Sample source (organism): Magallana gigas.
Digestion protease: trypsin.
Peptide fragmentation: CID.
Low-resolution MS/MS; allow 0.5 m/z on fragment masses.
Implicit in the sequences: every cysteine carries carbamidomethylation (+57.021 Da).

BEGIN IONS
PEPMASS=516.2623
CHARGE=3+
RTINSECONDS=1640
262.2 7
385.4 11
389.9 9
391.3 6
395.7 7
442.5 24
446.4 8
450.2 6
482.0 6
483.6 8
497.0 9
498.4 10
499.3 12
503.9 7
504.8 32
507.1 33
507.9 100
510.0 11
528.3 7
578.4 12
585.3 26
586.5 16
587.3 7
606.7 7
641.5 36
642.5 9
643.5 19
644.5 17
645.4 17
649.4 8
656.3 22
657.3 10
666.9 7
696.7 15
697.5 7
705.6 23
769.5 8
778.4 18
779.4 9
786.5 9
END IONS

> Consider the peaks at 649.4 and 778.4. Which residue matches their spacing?
The interval measures 129.0 and matches glutamate (E), residue mass 129.0.

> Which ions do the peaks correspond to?
262.2 → y2 +SR
391.3 → y3 +E
528.3 → y4 +H
585.3 → y5 +G
656.3 → y6 +A
769.5 → y7 +I
385.4 → y7++
641.5 → y12++
705.6 → y13++ +Q
450.2 → b4
578.4 → b5 +Q
649.4 → b6 +A
778.4 → b7 +E
389.9 → b7++
446.4 → b8++ +I
482.0 → b9++ +A
643.5 → b12++ +GHE
657.3 → y6 isotope
779.4 → b7 isotope

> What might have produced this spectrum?
HQALQAEIAGHESR
Conf.: secure

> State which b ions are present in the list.
b4, b5, b6, b7, b8, b9 and b12.

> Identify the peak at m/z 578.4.
That peak, m/z 578.4, is b5: the first 5 residues (HQALQ), charge 1+.

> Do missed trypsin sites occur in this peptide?
No.